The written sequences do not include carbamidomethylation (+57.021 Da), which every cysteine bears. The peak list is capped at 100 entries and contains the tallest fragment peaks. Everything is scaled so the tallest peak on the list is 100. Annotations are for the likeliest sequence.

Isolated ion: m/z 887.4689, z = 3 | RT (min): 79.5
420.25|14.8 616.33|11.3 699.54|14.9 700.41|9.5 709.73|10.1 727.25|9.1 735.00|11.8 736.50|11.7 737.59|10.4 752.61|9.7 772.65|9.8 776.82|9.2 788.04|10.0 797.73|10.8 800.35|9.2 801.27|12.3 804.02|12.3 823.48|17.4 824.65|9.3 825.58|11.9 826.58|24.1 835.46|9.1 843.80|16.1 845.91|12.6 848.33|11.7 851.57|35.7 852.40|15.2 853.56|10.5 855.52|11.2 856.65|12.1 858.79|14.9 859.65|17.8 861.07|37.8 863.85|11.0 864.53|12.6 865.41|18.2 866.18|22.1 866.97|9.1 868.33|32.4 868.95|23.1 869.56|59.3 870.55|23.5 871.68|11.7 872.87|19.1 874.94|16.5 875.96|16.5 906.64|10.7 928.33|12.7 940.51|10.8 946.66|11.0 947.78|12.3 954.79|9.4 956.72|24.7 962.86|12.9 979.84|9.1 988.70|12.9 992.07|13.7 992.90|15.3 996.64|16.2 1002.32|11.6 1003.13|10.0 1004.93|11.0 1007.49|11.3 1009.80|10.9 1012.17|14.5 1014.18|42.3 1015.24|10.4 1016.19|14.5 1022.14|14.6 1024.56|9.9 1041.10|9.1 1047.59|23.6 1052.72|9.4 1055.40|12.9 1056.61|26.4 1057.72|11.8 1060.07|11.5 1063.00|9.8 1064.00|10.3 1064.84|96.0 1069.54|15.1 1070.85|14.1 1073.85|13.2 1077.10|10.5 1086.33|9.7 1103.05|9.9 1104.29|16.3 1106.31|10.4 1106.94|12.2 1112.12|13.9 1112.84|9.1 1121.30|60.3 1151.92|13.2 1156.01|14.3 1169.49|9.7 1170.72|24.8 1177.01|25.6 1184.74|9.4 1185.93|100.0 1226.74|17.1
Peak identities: 1185.93 = y22++, 1064.84 = y20++, 1121.30 = y21++, 1014.18 = y19++, 851.57 = b15-H2O++, 956.72 = y18++, 826.58 = y8 or y16++, 1226.74 = y12, 420.25 = b3, 1169.49 = y11
Likeliest peptide: [+26.0157]-TYELTDFIVNVLGVEDVGATLHTK
Estimated probability: 75%
Observed mass: 2659.385 Da

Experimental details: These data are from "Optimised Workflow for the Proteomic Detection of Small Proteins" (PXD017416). Taxon: Bacillus subtilis subsp. subtilis str. 168. Experimental condition: strain: 168 trp+; material: cells (intracellular proteins); extract: Lys-C digest; method: LTQ Orbitrap Elite, CID. Fragmentation: CID. Fragment m/z values are accurate only to about 0.5.